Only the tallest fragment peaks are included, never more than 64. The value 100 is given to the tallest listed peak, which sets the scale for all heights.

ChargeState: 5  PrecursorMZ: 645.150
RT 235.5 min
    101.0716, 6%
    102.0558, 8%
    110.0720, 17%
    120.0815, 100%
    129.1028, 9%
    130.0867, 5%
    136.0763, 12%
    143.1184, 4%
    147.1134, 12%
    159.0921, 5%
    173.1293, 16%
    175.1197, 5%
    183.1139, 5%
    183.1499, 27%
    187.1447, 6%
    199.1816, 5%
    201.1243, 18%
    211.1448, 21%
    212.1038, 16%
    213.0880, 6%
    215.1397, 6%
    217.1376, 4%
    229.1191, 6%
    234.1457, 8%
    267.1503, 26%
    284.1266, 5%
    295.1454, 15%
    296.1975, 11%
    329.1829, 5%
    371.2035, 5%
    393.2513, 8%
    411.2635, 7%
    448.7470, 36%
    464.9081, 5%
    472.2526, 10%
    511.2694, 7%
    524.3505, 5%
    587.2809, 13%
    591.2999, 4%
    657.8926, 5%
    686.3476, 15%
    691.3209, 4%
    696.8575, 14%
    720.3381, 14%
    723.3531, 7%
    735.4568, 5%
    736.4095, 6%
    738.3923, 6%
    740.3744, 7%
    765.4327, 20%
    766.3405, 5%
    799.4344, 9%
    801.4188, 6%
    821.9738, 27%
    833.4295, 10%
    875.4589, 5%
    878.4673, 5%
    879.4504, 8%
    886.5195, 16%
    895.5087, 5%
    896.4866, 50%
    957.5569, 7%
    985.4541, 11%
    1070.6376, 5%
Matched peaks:
- 147.1134: y1 +K
- 234.1457: y2 +S
- 371.2035: y3 +H
- 472.2526: y4 +T
- 587.2809: y5 +D
- 686.3476: y6 +V
- 799.4344: y7 +L
- 267.1503: y7 3+
- 896.4866: y8 +P
- 448.7470: y8 2+
- 201.1243: b2 +IS
- 411.2635: b4 +LP
- 524.3505: b5 +L
- 129.1028: y1-H2O
- 130.0867: y1-NH3
- 183.1139: b2-H2O
- 296.1975: b3-H2O
- 393.2513: b4-H2O
- 173.1293: a2
- 183.1499: int. LP-CO
- 211.1448: int. LP
- 212.1038: int. PN
- 229.1191: int. LD
- 329.1829: int. TNL
- 102.0558: Imm-E
- 110.0720: Imm-H
- 120.0815: Imm-F
Possible sequences:
- ISLPLPNFSSLNLRETNLDSLPLVDTHSK selected as M+1 (confidence 0.50)
- ISLPLPNFSSLNLRETN[Deamidated]LDSLPLVDTHSK (confidence 0.15)
- ISLPLPN[Deamidated]FSSLNLRETNLDSLPLVDTHSK (confidence 0.15)
- ISLPLPNFSSLN[Deamidated]LRETNLDSLPLVDTHSK (confidence 0.10)
Source protein: Vimentin (VIM, P08670)
Taxon: Homo sapiens

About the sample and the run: The biological source of the sample is Homo sapiens. The sample: material: cells; extract: HLA class I bound peptides (immunoprecipitation); fraction: SCX fraction 3. Method used for fragmentation: HCD.